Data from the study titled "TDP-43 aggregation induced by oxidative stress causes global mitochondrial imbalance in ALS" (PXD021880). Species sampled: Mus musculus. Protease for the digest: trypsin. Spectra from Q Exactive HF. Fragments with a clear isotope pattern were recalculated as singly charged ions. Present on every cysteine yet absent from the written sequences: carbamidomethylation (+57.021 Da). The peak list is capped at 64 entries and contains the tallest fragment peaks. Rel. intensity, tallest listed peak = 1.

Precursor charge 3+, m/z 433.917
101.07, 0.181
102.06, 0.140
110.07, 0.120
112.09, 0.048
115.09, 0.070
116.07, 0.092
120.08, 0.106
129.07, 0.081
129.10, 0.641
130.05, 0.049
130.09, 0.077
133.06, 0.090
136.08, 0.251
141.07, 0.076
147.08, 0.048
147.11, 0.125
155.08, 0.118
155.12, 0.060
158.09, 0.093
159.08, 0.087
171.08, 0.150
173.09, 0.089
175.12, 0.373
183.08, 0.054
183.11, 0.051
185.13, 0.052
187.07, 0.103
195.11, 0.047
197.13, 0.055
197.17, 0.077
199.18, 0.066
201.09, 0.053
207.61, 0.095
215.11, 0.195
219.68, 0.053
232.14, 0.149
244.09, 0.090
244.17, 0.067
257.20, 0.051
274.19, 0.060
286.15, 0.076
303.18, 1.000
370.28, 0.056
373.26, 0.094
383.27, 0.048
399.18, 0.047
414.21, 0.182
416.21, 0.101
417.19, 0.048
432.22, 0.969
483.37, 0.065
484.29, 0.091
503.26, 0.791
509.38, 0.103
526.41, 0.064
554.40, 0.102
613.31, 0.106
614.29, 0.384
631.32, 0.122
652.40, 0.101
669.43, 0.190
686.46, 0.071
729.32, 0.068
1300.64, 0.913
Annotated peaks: -
Possible sequences: not identified